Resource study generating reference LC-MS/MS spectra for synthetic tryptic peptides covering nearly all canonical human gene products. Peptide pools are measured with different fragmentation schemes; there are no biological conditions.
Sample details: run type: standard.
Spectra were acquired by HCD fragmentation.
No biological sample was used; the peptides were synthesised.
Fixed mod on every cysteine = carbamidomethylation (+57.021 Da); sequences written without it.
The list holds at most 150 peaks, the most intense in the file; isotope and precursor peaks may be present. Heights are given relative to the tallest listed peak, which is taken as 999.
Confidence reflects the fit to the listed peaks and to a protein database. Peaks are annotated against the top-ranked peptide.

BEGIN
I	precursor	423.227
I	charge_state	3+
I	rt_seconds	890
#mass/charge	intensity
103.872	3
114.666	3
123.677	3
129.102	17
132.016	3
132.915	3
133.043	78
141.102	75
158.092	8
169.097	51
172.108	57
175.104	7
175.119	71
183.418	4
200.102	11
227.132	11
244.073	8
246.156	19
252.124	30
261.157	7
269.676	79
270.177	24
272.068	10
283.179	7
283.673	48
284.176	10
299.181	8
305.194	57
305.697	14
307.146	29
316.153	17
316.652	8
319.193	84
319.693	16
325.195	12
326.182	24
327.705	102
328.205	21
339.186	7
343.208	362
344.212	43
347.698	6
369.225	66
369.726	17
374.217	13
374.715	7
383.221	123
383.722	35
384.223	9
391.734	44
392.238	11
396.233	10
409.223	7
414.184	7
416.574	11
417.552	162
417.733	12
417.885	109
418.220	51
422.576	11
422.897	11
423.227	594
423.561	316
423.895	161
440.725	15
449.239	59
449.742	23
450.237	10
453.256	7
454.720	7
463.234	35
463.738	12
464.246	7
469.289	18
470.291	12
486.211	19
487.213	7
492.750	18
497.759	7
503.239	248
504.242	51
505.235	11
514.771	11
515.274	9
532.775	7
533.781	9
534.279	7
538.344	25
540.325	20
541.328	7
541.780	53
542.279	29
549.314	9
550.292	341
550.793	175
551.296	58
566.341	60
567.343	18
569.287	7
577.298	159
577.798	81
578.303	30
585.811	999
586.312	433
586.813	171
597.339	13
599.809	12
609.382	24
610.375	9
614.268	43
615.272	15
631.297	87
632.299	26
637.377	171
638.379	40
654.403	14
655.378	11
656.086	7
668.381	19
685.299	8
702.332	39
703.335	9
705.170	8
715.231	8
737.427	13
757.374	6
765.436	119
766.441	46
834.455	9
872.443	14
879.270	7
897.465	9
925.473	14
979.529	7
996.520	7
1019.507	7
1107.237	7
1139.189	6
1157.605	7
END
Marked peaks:
585.811 → y11(2+)
423.227 → p(3+)
586.312 → y11(2+) M+1
343.208 → y3
550.292 → y10(2+)
423.561 → p(3+) M+1
503.239 → y4
550.793 → y10(2+) M+1
586.813 → y11(2+) M+2
637.377 → b7
417.552 → p-NH3(3+)
423.895 → p(3+) M+2
577.298 → y11-NH3(2+)
383.221 → b8(2+)
765.436 → b8
417.885 → p-NH3(3+) M+1
631.297 → y5
319.193 → b7(2+)
577.798 → y11-NH3(2+) M+1
133.043 → Imm-C(cam)
141.102 → a2
175.119 → y1
566.341 → b6
551.296 → y10(2+) M+2
172.108 → y3(2+)
541.780 → y10-NH3(2+)
169.097 → b2
504.242 → y4 M+1
418.220 → p-NH3(3+) M+2
283.673 → b6(2+)
766.441 → b8 M+1
614.268 → y5-NH3
344.212 → y3 M+1
638.379 → b7 M+1
702.332 → y6
463.234 → b9(2+)
383.722 → b8(2+) M+1
578.303 → y11-NH3(2+) M+2
252.124 → y4(2+)
542.279 → y10-NH3(2+) M+1
632.299 → y5 M+1
538.344 → a6
609.382 → a7
326.182 → y3-NH3
486.211 → y4-NH3
246.156 → y2
567.343 → b6 M+1
316.153 → y5(2+)
319.693 → b7(2+) M+1
615.272 → y5-NH3 M+1
872.443 → y8
925.473 → b9
374.217 → b8-H2O(2+)
463.738 → b9(2+) M+1
325.195 → y3-H2O
514.771 → y9(2+)
227.132 → b5(2+)
200.102 → int. AQ
396.233 → b4
284.176 → b6(2+) M+1
384.223 → b8(2+) M+2
549.314 → b6-NH3
515.274 → y9(2+) M+1
897.465 → a9
703.335 → y6 M+1
299.181 → int. AAR
316.652 → y5(2+) M+1
158.092 → y1-NH3
453.256 → b5
487.213 → y4-NH3 M+1
454.720 → b9-NH3(2+)
374.715 → b8-H2O(2+) M+1
Best match: PAARGLAQCPAR
Confidence: very high
Close rivals: nothing close
Chemical formula: C52H90N20O15S
Calculated mass: 1266.6615 Da
Explained intensity: 86%
Bonds covered: 11 of 11
Precursor neutral mass: 1266.659 Da
Order taken from the database: none